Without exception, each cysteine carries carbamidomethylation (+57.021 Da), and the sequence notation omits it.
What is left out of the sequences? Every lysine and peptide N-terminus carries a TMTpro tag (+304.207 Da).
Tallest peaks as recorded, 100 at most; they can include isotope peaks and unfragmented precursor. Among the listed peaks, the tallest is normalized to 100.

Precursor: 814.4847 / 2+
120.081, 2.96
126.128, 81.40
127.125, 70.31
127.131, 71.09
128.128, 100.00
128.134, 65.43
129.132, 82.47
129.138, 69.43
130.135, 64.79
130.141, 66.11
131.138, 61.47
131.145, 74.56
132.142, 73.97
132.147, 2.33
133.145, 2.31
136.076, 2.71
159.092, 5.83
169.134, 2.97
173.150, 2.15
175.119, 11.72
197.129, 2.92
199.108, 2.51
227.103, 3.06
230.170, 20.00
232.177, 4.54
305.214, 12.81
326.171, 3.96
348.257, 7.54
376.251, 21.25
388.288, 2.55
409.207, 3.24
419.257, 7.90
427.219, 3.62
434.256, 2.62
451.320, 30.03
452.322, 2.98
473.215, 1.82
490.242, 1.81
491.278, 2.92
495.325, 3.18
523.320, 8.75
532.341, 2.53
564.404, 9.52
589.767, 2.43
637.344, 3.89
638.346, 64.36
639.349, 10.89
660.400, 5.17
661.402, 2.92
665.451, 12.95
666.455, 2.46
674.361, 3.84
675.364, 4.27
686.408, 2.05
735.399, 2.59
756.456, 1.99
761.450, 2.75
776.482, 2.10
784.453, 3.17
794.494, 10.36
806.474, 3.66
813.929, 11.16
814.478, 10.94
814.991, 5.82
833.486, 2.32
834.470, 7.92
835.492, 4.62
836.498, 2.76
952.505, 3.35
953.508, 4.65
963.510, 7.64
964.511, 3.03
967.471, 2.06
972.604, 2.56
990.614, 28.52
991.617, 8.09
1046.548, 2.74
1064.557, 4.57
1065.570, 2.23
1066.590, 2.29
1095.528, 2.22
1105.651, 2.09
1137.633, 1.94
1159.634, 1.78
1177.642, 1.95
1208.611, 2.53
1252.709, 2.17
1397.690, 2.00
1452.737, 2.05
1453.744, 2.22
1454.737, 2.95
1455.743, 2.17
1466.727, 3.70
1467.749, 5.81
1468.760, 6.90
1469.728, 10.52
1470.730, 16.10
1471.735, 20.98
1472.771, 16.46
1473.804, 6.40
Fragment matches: 120.081 (Imm-F), 126.128 (reporter), 127.125 (reporter), 127.131 (reporter), 128.128 (reporter), 128.134 (reporter), 129.132 (reporter), 129.138 (reporter), 130.135 (reporter), 130.141 (reporter), 131.138 (reporter), 131.145 (reporter), 132.142 (reporter), 132.147 (reporter), 133.145 (reporter), 169.134 (int. PV-CO), 197.129 (int. PV), 305.214 (whole tag), 326.171 (int. PVE), 348.257 (a1), 376.251 (b1), 427.219 (int. PVET), 451.320 (y1), 452.322 (y1 isotope), 495.325 (a2), 523.320 (b2), 564.404 (y2), 638.346 (b3), 639.349 (b3 isotope), 665.451 (y3), 666.455 (y3 isotope), 735.399 (b4), 776.482 (y4-H2O), 794.494 (y4), 806.474 (a5), 814.478 (precursor^2), 834.470 (b5), 963.510 (b6), 964.511 (b6 isotope), 972.604 (y6-H2O), 990.614 (y6), 991.617 (y6 isotope), 1046.548 (b7-H2O), 1064.557 (b7), 1105.651 (y7), 1159.634 (b8-H2O), 1177.642 (b8), 1252.709 (y8)
Sequence: AFDPVETIK
P(correct): 99%
Formula: C63[13C]14H124N12[15N]4O21 | Precursor mass error: +4.3 ppm | Observed mass: 1626.955 Da
Further peaks fit a co-eluting peptide: NIQYELAWER [z=2] - 175.119 (y1), 490.242 (y3), 532.341 (b2), 660.400 (b3), 674.361 (y5), 952.505 (b5)

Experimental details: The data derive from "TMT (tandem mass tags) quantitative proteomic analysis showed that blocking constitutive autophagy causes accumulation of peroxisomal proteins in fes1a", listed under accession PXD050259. The material is from Arabidopsis thaliana. The sample: material: seedlings; medium: MS solid medium. Proteins were proteolysed with trypsin. MS instrument: Q Exactive HF | fragmentation: HCD.